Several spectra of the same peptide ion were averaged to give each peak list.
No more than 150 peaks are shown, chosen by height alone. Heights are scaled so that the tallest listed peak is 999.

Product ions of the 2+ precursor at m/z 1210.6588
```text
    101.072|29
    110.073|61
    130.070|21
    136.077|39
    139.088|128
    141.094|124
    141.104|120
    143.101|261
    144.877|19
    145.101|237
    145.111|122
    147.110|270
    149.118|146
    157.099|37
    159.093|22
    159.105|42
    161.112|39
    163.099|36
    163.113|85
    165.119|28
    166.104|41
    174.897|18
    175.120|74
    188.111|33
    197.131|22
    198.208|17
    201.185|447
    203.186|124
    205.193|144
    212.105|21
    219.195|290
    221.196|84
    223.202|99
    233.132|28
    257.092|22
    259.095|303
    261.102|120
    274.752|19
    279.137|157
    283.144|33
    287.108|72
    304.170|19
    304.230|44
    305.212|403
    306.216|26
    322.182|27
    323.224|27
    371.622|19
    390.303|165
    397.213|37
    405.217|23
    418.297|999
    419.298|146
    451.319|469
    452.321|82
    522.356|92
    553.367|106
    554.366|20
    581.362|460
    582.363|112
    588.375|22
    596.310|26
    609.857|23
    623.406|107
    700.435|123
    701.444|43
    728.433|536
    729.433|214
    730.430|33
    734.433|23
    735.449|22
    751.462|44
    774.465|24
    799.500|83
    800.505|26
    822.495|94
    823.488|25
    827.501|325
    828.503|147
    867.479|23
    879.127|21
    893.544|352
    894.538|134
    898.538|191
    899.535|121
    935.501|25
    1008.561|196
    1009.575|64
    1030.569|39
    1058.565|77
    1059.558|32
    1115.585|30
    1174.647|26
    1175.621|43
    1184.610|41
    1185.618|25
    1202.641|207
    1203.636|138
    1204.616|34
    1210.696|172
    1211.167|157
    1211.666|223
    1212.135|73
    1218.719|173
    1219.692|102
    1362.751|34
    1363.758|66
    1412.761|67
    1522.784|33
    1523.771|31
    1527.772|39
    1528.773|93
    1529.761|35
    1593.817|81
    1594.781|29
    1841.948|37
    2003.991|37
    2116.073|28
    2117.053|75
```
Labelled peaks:
Imm-Q 101.072
Imm-Y 136.077
tag ion 305.212
tag ion+i 306.216
a1 390.303
PLN(deam)A internal 397.213
b1 418.297
b1+i 419.298
y1 451.319
y1+i 452.321
y2 522.356
a2 553.367
a2+i 554.366
b2 581.362
b2+i 582.363
PLN(deam)AAQ internal 596.310
y9²⁺ 609.857
y3 623.406
a3 700.435
a3+i 701.444
b3 728.433
b3+i 729.433
b3+2i 730.430
y4-NH3 734.433
y4-NH3+i 735.449
y4 751.462
a4 799.500
a4+i 800.505
y5 822.495
y5+i 823.488
b4 827.501
b4+i 828.503
y6 893.544
y6+i 894.538
b5 898.538
b5+i 899.535
y7 1008.561
y7+i 1009.575
a6 1030.569
b6 1058.565
b6+i 1059.558
b7 1115.585
b8-H2O 1184.610
b8-H2O+i 1185.618
b8 1202.641
b8+i 1203.636
y9 1218.719
y11 1362.751
b10 1412.761
y12 1522.784
y12+i 1523.771
b11 1527.772
y13 1593.817
ID: (itraq8)-IYFVAC(cam)GSPLN(deam)AAQTAK(itraq8)
Assignment confidence: 99%
Mods: an iTRAQ 8-plex tag on the N-terminus, carbamidomethylation on C6, deamidation on N11 and an iTRAQ 8-plex tag on K17
Explained intensity: 57%
From protein: Fructoselysine 6-phosphate deglycase (frlB, P0AC00)
Residues: 47-63
Stretches of unproven order: P9-L10

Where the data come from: The biological source of the sample is Escherichia coli. Fragmentation | HCD.